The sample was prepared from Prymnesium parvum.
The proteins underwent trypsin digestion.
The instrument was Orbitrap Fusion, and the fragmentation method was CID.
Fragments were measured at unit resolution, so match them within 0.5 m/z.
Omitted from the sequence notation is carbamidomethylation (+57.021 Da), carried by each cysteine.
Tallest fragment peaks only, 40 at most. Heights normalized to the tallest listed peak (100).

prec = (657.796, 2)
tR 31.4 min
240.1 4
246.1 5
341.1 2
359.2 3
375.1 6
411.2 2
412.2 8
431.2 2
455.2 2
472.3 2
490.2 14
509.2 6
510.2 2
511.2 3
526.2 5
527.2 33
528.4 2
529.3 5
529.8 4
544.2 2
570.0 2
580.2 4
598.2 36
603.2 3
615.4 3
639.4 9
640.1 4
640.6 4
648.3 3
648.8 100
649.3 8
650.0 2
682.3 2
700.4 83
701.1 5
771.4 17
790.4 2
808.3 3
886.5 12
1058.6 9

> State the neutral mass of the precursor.
Subtract 1.00728 from the m/z and multiply the result by 2: 1313.577 Da.

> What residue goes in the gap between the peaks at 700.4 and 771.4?
The separation is 71.0, consistent with alanine (A) at residue mass 71.0.

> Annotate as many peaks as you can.
246.1 (y2), 375.1 (y3), 490.2 (y4), 603.2 (y5), 700.4 (y6), 771.4 (y7), 886.5 (y8), 1058.6 (y10), 529.8 (y10 2+), 544.2 (b5), 615.4 (b6), 472.3 (y4-H2O), 682.3 (y6-H2O), 240.1 (b2-NH3), 411.2 (b4-H2O), 412.2 (b4-NH3), 526.2 (b5-H2O), 527.2 (b5-NH3), 598.2 (b6-NH3), 808.3 (b8-NH3), 648.8 (precursor-H2O 2+)

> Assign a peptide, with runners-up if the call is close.
QQGDDAPIDEAR
Reliability: 0.99